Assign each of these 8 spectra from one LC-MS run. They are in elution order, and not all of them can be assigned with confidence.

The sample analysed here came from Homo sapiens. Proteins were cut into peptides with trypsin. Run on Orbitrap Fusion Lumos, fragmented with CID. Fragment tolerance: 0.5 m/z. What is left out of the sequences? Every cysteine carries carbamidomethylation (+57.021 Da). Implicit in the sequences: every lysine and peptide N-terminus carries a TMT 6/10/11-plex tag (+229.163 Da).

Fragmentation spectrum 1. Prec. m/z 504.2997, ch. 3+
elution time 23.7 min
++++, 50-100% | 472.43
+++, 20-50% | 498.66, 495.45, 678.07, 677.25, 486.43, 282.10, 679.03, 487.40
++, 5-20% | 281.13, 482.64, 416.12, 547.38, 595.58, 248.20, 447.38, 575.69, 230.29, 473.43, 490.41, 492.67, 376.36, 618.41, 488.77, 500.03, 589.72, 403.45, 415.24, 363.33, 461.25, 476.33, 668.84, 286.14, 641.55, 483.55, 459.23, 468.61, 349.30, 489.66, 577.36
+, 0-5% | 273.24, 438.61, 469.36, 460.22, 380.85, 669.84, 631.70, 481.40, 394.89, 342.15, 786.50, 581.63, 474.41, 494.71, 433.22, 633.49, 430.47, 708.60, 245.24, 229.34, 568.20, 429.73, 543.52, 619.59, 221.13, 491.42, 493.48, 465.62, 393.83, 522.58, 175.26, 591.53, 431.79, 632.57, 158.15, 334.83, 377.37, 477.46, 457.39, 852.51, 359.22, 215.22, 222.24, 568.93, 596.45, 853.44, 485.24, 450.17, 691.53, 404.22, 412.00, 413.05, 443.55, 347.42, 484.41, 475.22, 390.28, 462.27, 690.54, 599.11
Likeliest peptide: FLGLTDTASK
Estimated probability: 0.30
Other contenders: -
Peak labels: y1 = 376.36, y7++ = 482.64, b2 = 490.41, b3 = 547.38, b2-H2O = 472.43, precursor-H2O+++ = 498.66, b2-H2O iso1 = 473.43, b2 iso1 = 491.42

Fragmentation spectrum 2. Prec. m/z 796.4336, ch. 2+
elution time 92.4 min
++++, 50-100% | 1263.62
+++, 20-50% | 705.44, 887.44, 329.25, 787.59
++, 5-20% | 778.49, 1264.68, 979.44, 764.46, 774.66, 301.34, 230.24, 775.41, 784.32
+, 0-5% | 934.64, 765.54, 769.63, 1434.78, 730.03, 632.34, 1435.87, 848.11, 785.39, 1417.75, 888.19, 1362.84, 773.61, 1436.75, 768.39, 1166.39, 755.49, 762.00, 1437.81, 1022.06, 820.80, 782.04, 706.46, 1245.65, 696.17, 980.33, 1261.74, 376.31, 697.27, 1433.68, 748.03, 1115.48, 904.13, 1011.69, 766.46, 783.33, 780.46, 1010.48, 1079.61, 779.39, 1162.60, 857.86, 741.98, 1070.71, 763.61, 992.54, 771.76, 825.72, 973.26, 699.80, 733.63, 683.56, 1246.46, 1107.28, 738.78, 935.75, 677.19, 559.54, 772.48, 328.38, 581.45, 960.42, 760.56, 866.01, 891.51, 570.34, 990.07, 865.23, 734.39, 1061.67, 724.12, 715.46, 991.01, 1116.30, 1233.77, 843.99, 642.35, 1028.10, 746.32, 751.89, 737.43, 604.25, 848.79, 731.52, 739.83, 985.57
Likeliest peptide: VPSSTADFQVGVR
Estimated probability: 0.99
Other contenders: -
Peak labels: y6 = 705.44, y12 = 1263.62, y12++ = 632.34, b1 = 329.25, b7 = 887.44, b12 = 1417.75, a1 = 301.34, precursor-H2O++ = 787.59, y6 iso1 = 706.46, y12 iso1 = 1264.68

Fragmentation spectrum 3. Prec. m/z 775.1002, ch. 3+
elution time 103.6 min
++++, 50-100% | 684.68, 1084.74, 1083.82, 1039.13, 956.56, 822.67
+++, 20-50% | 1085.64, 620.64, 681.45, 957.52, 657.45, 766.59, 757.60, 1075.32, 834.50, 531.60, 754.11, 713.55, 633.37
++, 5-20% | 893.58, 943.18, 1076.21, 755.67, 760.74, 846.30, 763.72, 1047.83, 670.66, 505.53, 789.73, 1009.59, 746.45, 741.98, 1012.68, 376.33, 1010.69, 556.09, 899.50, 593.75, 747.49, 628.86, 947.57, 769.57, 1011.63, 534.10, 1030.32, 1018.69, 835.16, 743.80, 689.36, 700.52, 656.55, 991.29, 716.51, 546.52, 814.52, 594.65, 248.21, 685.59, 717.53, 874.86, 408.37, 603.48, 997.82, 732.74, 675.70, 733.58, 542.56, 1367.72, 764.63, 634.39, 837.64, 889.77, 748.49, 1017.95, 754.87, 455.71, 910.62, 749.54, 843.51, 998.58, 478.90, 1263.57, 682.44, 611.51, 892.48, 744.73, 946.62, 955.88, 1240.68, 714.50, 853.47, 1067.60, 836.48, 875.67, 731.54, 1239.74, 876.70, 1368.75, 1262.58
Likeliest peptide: RNSIPIVTEQPLISAGENR
Estimated probability: 0.99
Other contenders: -
Peak labels: y6 = 633.37, y7 = 746.45, y9 = 956.56, y9++ = 478.90, y10 = 1084.74, b4 = 700.52, b6 = 910.62, b7++ = 505.53, b8++ = 556.09, b9 = 1239.74, b9++ = 620.64, b10 = 1367.72, b10++ = 684.68, b12++ = 789.73, b13++ = 846.30, b14++ = 889.77, b18++ = 1075.32, y10-NH3 = 1067.60, b6-NH3 = 893.58, b9-H2O++ = 611.51, y6 iso1 = 634.39, y9 iso1 = 957.52, y10 iso1 = 1085.64, b10 iso1 = 1368.75

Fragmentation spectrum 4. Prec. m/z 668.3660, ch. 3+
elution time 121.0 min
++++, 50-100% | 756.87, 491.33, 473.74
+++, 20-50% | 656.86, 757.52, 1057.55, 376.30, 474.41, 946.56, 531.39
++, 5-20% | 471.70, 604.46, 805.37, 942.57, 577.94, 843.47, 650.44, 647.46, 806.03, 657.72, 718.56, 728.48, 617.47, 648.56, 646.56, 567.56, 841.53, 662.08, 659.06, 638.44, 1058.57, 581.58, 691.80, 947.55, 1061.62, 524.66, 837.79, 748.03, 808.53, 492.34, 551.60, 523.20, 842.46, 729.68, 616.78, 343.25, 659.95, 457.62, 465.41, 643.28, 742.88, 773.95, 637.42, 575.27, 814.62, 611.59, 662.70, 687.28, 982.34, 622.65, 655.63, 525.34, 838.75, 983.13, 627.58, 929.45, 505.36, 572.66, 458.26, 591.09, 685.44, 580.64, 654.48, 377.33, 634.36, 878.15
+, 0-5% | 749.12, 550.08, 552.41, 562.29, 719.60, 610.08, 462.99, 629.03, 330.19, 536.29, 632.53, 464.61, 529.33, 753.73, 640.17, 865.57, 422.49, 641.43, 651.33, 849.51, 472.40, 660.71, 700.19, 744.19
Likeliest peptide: VGASLADVDPMNIDK
Estimated probability: 0.99
Other contenders: -
Peak labels: y1 = 376.30, y2 = 491.33, y3 = 604.46, y4 = 718.56, y5 = 849.51, y6 = 946.56, y6++ = 473.74, y7 = 1061.62, y7++ = 531.39, y9++ = 638.44, y12++ = 773.95, b6 = 728.48, b7 = 843.47, b8 = 942.57, b9 = 1057.55, b10++ = 577.94, b13++ = 756.87, b13-H2O++ = 748.03, y1 iso1 = 377.33, y2 iso1 = 492.34, y4 iso1 = 719.60, y6 iso1 = 947.55, b9 iso1 = 1058.57

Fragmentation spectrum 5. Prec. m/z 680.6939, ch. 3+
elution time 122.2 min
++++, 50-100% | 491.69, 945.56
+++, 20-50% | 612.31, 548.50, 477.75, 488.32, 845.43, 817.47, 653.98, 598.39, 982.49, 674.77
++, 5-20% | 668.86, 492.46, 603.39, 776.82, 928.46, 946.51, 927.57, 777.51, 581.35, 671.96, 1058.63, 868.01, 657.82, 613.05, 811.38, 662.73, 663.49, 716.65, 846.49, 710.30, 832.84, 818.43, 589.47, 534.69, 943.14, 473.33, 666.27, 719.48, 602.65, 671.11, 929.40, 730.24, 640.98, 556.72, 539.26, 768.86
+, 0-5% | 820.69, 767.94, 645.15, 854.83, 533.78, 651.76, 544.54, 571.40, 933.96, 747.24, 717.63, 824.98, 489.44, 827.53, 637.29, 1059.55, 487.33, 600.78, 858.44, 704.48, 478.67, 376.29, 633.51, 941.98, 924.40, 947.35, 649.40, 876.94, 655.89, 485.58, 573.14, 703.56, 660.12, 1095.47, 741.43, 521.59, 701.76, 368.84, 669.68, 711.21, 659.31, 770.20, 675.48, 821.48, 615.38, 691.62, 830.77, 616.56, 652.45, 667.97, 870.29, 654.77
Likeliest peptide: EQGWDHIQTIDSLLR
Estimated probability: 0.99
Other contenders: -
Peak labels: y4 = 488.32, y5 = 603.39, y7 = 817.47, y8 = 945.56, y8++ = 473.33, y9 = 1058.63, y10++ = 598.39, y11++ = 655.89, y13++ = 777.51, b2 = 487.33, b5 = 845.43, b6 = 982.49, b6++ = 491.69, b7 = 1095.47, b7++ = 548.50, b8++ = 612.31, b9++ = 662.73, b11++ = 776.82, y8-H2O = 927.57, b9-H2O++ = 653.98, b12-H2O++ = 811.38, b13-H2O++ = 868.01, precursor-H2O+++ = 674.77, y4 iso1 = 489.44, y7 iso1 = 818.43, b5 iso1 = 846.49, y8 iso1 = 946.51, y9 iso1 = 1059.55

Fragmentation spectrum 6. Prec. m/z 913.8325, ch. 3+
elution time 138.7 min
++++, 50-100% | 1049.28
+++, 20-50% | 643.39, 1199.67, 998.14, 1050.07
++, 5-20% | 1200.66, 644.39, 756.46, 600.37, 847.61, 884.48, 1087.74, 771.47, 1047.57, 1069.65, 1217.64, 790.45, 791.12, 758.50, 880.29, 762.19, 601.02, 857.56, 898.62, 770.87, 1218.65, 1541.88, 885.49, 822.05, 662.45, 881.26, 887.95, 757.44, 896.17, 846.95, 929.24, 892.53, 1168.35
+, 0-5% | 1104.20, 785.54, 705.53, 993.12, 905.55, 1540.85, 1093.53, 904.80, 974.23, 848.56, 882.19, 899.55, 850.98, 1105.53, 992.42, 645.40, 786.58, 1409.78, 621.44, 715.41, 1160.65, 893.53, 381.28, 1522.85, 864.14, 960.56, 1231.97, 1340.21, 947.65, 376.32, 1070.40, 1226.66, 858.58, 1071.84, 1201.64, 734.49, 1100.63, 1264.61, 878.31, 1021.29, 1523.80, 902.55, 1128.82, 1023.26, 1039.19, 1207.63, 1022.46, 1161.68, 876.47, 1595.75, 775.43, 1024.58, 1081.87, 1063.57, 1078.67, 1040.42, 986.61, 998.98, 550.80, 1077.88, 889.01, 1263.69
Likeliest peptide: QETAVVENVPILGLYQIPAEGGGR
Estimated probability: 0.99
Other contenders: -
Peak labels: y7 = 643.39, y8 = 756.46, y9 = 884.48, y10 = 1047.57, y11 = 1160.65, y12 = 1217.64, y15 = 1540.85, b5 = 758.50, b6 = 857.56, b7 = 986.61, b8 = 1100.63, b9 = 1199.67, b11 = 1409.78, b13++ = 790.45, b17++ = 1049.28, y12-H2O++ or b9++ = 600.37, y7 iso1 = 644.39, y8 iso1 = 757.44, b6 iso1 = 858.58, y9 iso1 = 885.49, y11 iso1 = 1161.68, b9 iso1 = 1200.66, y12 iso1 = 1218.65

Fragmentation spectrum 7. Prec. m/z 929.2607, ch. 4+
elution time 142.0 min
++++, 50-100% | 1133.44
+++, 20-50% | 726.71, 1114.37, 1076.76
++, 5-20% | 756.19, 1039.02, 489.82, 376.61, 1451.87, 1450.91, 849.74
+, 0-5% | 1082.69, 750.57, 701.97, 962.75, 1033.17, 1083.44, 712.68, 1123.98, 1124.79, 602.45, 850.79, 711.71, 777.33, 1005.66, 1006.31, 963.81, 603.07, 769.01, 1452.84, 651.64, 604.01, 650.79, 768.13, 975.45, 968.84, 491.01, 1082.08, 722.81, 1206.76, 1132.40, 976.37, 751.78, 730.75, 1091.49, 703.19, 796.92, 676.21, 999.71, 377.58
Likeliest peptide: DMSPLSETEMALGKDVTPPPETEVVLIK
Estimated probability: 0.90
Other contenders: -
Peak labels: y1 = 376.61, y2 = 489.82, y4 = 701.97, b17-H2O++ = 1123.98, y1 iso1 = 377.58, y2 iso1 = 491.01

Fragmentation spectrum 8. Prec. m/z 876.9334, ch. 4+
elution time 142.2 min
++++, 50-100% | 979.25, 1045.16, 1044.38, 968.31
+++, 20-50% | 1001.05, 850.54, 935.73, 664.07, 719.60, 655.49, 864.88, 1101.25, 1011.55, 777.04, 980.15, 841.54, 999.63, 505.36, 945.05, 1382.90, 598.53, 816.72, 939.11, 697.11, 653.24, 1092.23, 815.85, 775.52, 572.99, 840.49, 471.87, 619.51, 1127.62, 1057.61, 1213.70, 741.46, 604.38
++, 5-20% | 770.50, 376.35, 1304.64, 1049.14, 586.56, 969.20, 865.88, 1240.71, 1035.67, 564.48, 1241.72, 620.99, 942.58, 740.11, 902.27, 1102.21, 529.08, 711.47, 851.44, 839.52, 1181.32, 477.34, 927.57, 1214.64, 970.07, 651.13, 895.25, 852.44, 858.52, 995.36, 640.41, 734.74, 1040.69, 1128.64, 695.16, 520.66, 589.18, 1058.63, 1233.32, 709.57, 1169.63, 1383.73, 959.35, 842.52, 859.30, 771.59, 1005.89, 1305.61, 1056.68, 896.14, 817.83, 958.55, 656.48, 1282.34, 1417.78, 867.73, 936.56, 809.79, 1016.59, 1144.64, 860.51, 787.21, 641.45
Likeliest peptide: IQAIDATDSCIMSIGFDHMEGLEHVEK
Estimated probability: 0.99
Other contenders: -
Peak labels: y1 = 376.35, y2 = 505.36, y3 = 604.38, y4 = 741.46, y7 = 1040.69, y8 = 1169.63, y10++ = 719.60, y11++ = 777.04, y12++ = 850.54, y14++ = 935.73, y15++ = 979.25, y16++ = 1044.38, y17++ = 1101.25, y18++ = 1181.32, y20++ = 1282.34, b4 = 655.49, b5 = 770.50, b6 = 841.54, b7 = 942.58, b8 = 1057.61, b9 = 1144.64, b10 = 1304.64, b11 = 1417.78, b20++ = 1233.32, b23++ = 1382.90, b25+++ = 1001.05, b9-NH3 = 1127.62, b4 iso1 = 656.48, b5 iso1 = 771.59, b6 iso1 = 842.52, b8 iso1 = 1058.63, b9-NH3 iso1 = 1128.64, b10 iso1 = 1305.61